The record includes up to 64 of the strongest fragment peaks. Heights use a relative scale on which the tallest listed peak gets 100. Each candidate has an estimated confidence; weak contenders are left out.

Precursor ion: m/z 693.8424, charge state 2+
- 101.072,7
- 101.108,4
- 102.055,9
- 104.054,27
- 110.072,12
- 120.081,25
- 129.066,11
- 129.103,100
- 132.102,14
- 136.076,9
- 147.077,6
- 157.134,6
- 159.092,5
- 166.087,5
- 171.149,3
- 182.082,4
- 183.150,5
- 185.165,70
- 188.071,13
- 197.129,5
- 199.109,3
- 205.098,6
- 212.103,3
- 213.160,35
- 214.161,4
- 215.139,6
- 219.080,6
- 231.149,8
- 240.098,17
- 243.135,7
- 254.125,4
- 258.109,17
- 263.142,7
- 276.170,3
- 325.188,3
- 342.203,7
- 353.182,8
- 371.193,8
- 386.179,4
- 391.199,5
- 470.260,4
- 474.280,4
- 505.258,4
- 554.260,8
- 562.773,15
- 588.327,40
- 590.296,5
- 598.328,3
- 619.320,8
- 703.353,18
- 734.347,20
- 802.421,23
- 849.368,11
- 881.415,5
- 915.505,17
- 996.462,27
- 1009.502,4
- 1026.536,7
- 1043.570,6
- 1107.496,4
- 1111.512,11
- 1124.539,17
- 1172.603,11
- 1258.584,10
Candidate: KFDSRFLDDML
P(correct): 0.99
Precursor error: +3.8 ppm | Backbone bonds with an ion: 6 of 10 | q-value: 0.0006 | Stretches of unproven order: S4-D8
Marked peaks:
- a1, 101.108
- immonium M, 104.054
- immonium F, 120.081
- y1, 132.102
- y2, 263.142
- b2, 276.170
- b3, 391.199
- b8^2, 505.258
- b9-NH3^2, 554.260
- b9^2, 562.773
- b8, 1009.502
- b9-NH3, 1107.496
- y9, 1111.512
- b9, 1124.539
- y10, 1258.584

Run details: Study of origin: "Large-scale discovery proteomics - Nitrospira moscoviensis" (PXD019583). Sampled organism(s): Nitrospira moscoviensis. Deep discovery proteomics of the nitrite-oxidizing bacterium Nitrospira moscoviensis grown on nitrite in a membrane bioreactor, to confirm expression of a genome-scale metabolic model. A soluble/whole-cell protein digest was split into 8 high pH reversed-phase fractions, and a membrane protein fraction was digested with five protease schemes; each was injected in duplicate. Sample details: strain: M-1; genome: NZ_CP011801.1; material: cells; medium: NOB mineral salts medium with nitrite; setting: membrane bioreactor, steady state; extract: membrane protein fraction (DDM solubilised). Digestion was done with chymotrypsin. For these measurements the instrument was Q Exactive.